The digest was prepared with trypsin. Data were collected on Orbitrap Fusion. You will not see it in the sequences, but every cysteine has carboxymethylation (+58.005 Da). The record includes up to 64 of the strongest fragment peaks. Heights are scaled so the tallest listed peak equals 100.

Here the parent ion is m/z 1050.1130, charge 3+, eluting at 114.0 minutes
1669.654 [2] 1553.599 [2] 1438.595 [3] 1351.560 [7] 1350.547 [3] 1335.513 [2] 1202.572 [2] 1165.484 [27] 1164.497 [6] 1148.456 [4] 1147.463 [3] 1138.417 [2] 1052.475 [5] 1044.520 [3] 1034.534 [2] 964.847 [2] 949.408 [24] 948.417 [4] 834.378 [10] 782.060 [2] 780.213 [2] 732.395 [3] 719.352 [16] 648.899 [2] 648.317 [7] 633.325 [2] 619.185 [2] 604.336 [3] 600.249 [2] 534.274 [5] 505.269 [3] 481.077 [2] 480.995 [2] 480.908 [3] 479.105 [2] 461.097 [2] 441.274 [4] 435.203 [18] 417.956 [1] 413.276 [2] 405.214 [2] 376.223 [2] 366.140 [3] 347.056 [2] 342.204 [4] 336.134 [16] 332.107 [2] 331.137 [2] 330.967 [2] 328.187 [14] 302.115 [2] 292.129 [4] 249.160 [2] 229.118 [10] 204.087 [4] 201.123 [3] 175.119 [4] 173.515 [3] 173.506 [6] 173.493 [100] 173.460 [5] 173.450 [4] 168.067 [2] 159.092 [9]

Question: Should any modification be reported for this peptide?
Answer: Yes, it is modified: deamidation on N20.

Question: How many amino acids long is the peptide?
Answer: A total of 27 residues.

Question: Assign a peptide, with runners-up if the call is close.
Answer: VEVLYQGSWGTVCDDSWDTN(deam)DANVVCR
Match confidence: near certain

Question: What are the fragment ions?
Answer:
Imm-W	159.092
y1	175.119
a2	201.123
b2	229.118
internal-YQ	292.129
internal-WD	302.115
b3	328.187
internal-DTN(deam)	332.107
y2	336.134
internal-EVL	342.204
internal-VLY	376.223
internal-LYQ	405.214
a4	413.276
y3	435.203
b4	441.274
internal-EVLY	505.269
y4	534.274
b5	604.336
y5	648.317
y6	719.352
b6	732.395
y7	834.378
y8	949.408
b9-H2O	1044.520
y10-H2O	1147.463
y10-NH3	1148.456
y10	1165.484
y11	1351.560
y12	1438.595

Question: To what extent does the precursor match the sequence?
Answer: The calculated value is m/z 1050.1097, and the resulting error is +3.1 ppm.

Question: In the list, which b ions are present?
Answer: b2, b3, b4, b5 and b6.